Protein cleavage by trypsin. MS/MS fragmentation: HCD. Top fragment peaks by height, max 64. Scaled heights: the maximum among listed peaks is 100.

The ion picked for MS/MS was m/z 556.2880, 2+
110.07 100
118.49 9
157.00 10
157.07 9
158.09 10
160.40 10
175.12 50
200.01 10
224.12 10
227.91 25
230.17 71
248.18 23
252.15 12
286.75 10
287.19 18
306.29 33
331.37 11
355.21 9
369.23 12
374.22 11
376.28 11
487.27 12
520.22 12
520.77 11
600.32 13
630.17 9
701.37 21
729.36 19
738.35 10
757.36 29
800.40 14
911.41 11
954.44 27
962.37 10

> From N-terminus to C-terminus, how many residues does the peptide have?
It contains 8 residues.

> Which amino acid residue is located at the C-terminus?
Residue: arginine (R).

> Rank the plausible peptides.
  (+229.16)-GSPEEAHR - firm, 99%

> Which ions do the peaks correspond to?
110.07 Imm-H, 158.09 y(1)-NH3, 175.12 y(1), 230.17 intact tag, 287.19 b(1), 374.22 b(2), 600.32 b(4), 701.37 a(5), 729.36 b(5), 738.35 y(6), 800.40 b(6)